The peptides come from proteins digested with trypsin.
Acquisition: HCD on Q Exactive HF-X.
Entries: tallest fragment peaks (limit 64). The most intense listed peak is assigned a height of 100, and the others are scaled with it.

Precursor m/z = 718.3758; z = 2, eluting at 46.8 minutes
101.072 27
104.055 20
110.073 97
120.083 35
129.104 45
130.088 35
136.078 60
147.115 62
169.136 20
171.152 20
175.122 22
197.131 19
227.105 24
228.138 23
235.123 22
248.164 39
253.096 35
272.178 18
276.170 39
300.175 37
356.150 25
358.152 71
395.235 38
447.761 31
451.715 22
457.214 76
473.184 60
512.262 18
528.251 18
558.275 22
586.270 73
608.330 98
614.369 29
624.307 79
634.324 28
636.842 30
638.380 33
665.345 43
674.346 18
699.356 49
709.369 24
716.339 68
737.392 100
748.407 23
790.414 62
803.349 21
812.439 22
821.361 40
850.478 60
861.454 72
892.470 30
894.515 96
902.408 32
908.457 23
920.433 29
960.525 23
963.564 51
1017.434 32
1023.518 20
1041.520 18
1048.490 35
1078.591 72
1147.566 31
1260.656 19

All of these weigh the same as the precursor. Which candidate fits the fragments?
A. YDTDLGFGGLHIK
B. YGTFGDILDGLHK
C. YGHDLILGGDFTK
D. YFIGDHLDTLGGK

Option C, YGHDLILGGDFTK.

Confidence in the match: 99%
Matched peaks: imm. H at 110.073; imm. F at 120.083; y1-18 at 129.104; y1-17 at 130.088; imm. Y at 136.078; y1 at 147.115; LGG internal at 228.138; y2 at 248.164; HD internal at 253.096; b3 at 358.152; y3 at 395.235; b4 at 473.184; a5 at 558.275; b5 at 586.270; y11^2 at 608.330; y6 at 624.307; y12^2 at 636.842; b6 at 699.356; precursor-18^2 at 709.369; y7 at 737.392; b7 at 812.439; y8 at 850.478; y9 at 963.564; b10 at 1041.520; y10 at 1078.591
Likely interfering peptide: HISAGQALNMLDGEPNNDTR [z=3] - y1 at 175.122; y2 at 276.170; b7 at 665.345; y6 at 716.339; b9 at 892.470; y8 at 902.408; y9 at 1017.434; b10 at 1023.518